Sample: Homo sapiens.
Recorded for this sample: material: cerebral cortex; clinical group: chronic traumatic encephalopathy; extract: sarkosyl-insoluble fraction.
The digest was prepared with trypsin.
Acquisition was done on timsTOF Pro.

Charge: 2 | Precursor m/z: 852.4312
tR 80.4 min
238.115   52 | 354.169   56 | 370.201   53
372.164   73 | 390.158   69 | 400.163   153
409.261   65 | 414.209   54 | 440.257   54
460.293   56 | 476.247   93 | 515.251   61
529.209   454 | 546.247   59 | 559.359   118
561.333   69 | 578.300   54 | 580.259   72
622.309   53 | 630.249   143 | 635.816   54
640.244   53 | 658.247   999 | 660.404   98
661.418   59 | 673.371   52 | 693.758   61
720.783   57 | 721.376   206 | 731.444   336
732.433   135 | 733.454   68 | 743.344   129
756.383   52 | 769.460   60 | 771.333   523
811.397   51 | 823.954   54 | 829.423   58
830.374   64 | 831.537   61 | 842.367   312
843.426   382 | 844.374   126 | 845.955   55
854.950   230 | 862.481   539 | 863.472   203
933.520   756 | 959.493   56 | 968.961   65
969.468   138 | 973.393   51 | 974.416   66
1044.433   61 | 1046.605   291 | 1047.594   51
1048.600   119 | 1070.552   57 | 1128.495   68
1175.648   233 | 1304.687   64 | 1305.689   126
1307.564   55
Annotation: 460.293 (y4) | 559.359 (y5 +V) | 660.404 (y6 +T) | 731.444 (y7 +A) | 862.481 (y8 +M) | 933.520 (y9 +A) | 1046.605 (y10 +I) | 1175.648 (y11 +E) | 1304.687 (y12 +E) | 721.376 (y13^2 +H) | 400.163 (b3 +[Formyl]-FSH) | 529.209 (b4 +E) | 658.247 (b5 +E) | 771.333 (b6 +I) | 842.367 (b7 +A) | 1044.433 (b9 +MA) | 756.383 (y14-17^2) | 640.244 (b5-18) | 372.164 (a3) | 630.249 (a5) | 843.426 (precursor-18^2)
ID: [Formyl]-FSHEEIAMATVTALR
Confidence in the match: tentative, 55%
Alternatives: FS[Formyl]HEEIAMATVTALR [speculative, 30%]
The doubt is over which residue is modified.
Protein: Fructose-bisphosphate aldolase A (ALDOA, P04075); Precursor neutral mass: 1702.848 Da